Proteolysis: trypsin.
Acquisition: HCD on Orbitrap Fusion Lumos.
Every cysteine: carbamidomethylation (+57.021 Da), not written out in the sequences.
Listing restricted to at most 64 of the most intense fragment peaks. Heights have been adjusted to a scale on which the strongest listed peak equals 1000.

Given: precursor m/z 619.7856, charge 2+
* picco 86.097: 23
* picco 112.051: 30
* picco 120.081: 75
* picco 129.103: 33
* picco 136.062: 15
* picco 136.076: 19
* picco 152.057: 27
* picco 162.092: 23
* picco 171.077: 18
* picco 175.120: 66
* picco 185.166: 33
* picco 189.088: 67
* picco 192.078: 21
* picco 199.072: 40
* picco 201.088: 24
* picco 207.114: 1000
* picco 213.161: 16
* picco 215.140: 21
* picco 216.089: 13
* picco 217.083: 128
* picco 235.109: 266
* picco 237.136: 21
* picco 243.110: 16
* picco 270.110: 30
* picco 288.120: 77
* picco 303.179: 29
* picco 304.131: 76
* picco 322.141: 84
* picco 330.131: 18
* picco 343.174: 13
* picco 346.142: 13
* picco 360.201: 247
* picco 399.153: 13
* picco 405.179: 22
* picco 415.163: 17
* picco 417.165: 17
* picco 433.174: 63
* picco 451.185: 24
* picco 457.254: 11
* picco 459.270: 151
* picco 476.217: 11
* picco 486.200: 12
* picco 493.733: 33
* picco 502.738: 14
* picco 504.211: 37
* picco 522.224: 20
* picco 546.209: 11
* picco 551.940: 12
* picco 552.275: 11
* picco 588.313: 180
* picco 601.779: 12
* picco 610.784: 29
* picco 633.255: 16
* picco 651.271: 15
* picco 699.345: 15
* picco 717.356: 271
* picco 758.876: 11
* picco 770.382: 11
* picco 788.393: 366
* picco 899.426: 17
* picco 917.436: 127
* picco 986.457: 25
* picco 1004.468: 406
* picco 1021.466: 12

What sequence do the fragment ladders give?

The precursor sits at m/z 619.7856 with charge 2+, so the neutral mass is 1237.557 Da.

The y ladder begins at 19.018 (water plus a proton) and is read from the C-terminus:
y1 175.120: +156.102 = R
y2 303.179: +128.059 = Q
y3 360.201: +57.022 = G
y4 459.270: +99.069 = V
y5 588.313: +129.043 = E
y6 717.356: +129.043 = E
y7 788.393: +71.037 = A
y8 917.436: +129.043 = E
y9 1004.468: +87.032 = S
From the final y ion to the full peptide (MH+): 234.10 = a gap consistent with A + Y, or F + S, or H + P

b ladder as read from the N-terminus, with a proton (1.007) as the base:
b2 235.109: +234.102 = a gap consistent with A + Y, or F + S, or H + P
b3 322.141: +87.032 = S
b4 451.185: +129.044 = E
b5 522.224: +71.039 = A
b6 651.271: +129.047 = E

Partial sequence: {234.102}SEAEEVGQR.

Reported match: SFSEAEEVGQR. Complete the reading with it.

SF accounts for the 234.102 gap (calc. 234.100).
Whole peptide: calculated 1237.557 Da, measured 1237.557.

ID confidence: 0.99
Peak identities: 175.120 y(1); 303.179 y(2); 360.201 y(3); 459.270 y(4); 588.313 y(5); 717.356 y(6); 788.393 y(7); 917.436 y(8); 1004.468 y(9); 502.738 y(9)^2; 235.109 b(2); 322.141 b(3); 451.185 b(4); 522.224 b(5); 651.271 b(6); 343.174 y(3)-NH3; 699.345 y(6)-H2O; 770.382 y(7)-H2O; 899.426 y(8)-H2O; 986.457 y(9)-H2O; 493.733 y(9)-H2O^2; 304.131 b(3)-H2O; 433.174 b(4)-H2O; 504.211 b(5)-H2O; 633.255 b(6)-H2O; 207.114 a(2); 610.784 parent-H2O^2; 189.088 int. SE-CO; 199.072 int. SE-H2O; 201.088 int. EA; 217.083 int. SE; 270.110 int. SEA-H2O; 288.120 int. SEA; 330.131 int. EAE; 417.165 int. SEAE; 120.081 immonium F